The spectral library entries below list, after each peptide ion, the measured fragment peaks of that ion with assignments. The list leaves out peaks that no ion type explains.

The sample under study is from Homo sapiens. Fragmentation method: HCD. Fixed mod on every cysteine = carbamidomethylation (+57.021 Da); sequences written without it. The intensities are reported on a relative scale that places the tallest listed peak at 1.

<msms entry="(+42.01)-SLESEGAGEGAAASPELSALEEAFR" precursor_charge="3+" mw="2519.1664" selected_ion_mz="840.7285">
<productMz>175.119 225.123 227.102 243.133 274.102 322.187 340.186 372.175 393.222 427.217 441.195 459.209 522.267 570.238 588.250 631.321 645.270 651.307 716.309 764.390 835.427 922.457 1035.542 1164.584 1261.637 1348.671</productMz>
<relInt>0.053 0.440 0.083 0.333 0.048 0.039 0.046 0.310 0.039 0.043 0.145 0.139 0.146 0.153 0.074 0.286 0.251 0.190 0.147 0.254 0.197 0.390 0.198 0.132 1.000 0.364</relInt>
<ann>"y1" "b2-H2O" "PE internal" "b2" "SEG internal" "y2" "PEL internal" "b3" "y3" "SPEL internal" "b4-H2O" "b4" "y4" "b5-H2O" "b5" "y11++" "b6" "y5" "b7" "y6" "y7" "y8" "y9" "y10" "y11" "y12"</ann>
</msms>
Confidence: firm, 99%

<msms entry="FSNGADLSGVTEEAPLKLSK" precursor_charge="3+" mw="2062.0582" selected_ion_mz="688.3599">
<productMz>120.081 129.102 147.113 201.123 202.082 207.113 231.098 234.145 235.108 244.092 259.104 339.239 343.234 347.229 358.135 360.139 452.322 475.323 558.318 592.236 679.882 685.460 756.498 793.934 885.540 1014.583 1115.630 1271.719 1358.750</productMz>
<relInt>1.000 0.310 0.120 0.108 0.067 0.317 0.114 0.149 0.184 0.114 0.074 0.213 0.055 0.120 0.121 0.065 0.065 0.149 0.083 0.061 0.085 0.505 0.239 0.055 0.201 0.177 0.444 0.189 0.259</relInt>
<ann>"imm(F)" "y1-H2O" "y1" "LS internal" "SN internal" "a2" "TE internal" "y2" "b2" "GAD internal" "SNG internal" "PLK internal" "y6++" "y3" "NGAD internal" "TEE internal" "PLKL internal" "y4" "y10++" "b6" "y13++" "y6" "y7" "y15++" "y8" "y9" "y10" "y12" "y13"</ann>
</msms>
Confidence: firm, 99%